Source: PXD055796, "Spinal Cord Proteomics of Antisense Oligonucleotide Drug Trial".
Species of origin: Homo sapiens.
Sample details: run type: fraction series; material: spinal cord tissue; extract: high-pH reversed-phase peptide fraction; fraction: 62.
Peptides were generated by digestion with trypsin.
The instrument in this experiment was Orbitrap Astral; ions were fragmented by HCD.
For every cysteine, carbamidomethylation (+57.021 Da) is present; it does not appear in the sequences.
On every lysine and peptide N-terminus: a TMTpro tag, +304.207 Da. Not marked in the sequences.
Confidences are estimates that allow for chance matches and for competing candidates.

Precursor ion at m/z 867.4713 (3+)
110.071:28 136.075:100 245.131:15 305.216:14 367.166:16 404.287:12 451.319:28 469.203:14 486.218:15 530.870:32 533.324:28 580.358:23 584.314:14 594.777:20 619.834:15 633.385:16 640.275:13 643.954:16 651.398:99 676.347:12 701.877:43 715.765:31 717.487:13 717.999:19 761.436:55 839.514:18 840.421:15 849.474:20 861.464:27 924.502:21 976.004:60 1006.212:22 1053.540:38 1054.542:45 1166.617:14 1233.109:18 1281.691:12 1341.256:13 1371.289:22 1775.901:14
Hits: {"LDLDYELAEQLDNIAEK": "99%"}
Backbone bonds with an ion: 8 of 16 | Protein match: Collagen alpha-3(VI) chain (COL6A3, P12111) | Location: 2011-2027 | Organism: Homo sapiens | Measured neutral mass: 2599.392 Da | Termini: one end was not made by the enzyme
Ion assignments:
451.319 → y1
580.358 → y2
651.398 → y3
533.324 → b2
761.436 → b4
924.502 → b5
1053.540 → b6
1166.617 → b7
633.385 → y3-18
861.464 → parent-18^3
486.218 → internal-EQLD
136.075 → imm(Y)
305.216 → intact tag
1054.542 → b6 iso1